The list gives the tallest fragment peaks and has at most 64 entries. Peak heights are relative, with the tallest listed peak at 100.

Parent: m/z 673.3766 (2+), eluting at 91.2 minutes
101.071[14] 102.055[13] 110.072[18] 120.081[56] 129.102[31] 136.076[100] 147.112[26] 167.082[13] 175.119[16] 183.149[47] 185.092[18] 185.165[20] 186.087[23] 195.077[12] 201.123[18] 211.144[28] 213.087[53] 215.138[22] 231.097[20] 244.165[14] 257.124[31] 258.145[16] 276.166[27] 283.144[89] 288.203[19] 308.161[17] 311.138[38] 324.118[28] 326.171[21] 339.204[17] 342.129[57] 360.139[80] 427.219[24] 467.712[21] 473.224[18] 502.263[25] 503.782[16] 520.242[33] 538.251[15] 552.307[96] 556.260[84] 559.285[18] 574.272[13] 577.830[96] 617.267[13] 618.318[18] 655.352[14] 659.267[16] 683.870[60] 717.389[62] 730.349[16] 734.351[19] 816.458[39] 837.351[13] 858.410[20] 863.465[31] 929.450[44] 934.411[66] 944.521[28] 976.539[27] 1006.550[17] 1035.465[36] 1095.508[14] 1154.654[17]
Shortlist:
- GQALLSAIYNAPK 75%
Ion assignments: 101.071 = immonium Q, 129.102 = y_1-18, 136.076 = immonium Y, 147.112 = y_1, 186.087 = b_2, 244.165 = y_2, 257.124 = b_3, 552.307 = b_6-18, 863.465 = y_8, 976.539 = y_9

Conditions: The digestion used trypsin. MS/MS fragmentation: HCD.